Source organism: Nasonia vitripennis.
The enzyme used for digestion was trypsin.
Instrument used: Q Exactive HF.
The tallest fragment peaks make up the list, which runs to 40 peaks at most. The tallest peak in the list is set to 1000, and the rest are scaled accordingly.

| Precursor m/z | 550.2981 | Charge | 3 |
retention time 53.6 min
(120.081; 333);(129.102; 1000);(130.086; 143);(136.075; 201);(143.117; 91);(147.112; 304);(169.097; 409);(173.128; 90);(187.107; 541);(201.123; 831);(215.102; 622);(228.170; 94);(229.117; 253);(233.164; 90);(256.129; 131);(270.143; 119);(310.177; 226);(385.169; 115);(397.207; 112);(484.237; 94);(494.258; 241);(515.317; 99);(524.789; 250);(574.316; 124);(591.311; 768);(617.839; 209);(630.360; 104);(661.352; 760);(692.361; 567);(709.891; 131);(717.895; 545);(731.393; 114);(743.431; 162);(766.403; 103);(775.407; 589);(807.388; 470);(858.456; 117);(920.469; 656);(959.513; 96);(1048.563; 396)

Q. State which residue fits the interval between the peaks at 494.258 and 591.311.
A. They sit 97.053 apart, and that matches proline (P) (residue mass 97.053).

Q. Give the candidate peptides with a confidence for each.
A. VDISSVKLDTPPSYK
P(correct): 99%

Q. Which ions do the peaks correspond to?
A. 147.112: y1 +K | 310.177: y2 +Y | 397.207: y3 +S | 494.258: y4 +P | 591.311: y5 +P | 692.361: y6 +T | 807.388: y7 +D | 920.469: y8 +L | 1048.563: y9 +K | 524.789: y9++ | 574.316: y10++ +V | 617.839: y11++ +S | 661.352: y12++ +S | 717.895: y13++ +I | 775.407: y14++ +D | 215.102: b2 +VD | 129.102: y1-H2O | 130.086: y1-NH3 | 766.403: y14-H2O++ | 484.237: b5-H2O | 187.107: a2 | 173.128: internal IS-CO | 201.123: internal IS | 228.170: internal VK | 229.117: internal DI | 136.075: immonium Y

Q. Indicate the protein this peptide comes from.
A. transketolase (100115215, A0A7M7G1J0), residues 301 to 315.

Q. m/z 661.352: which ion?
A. The ion y12++ accounts for m/z 661.352: the last 12 residues (SSVKLDTPPSYK), charge 2+.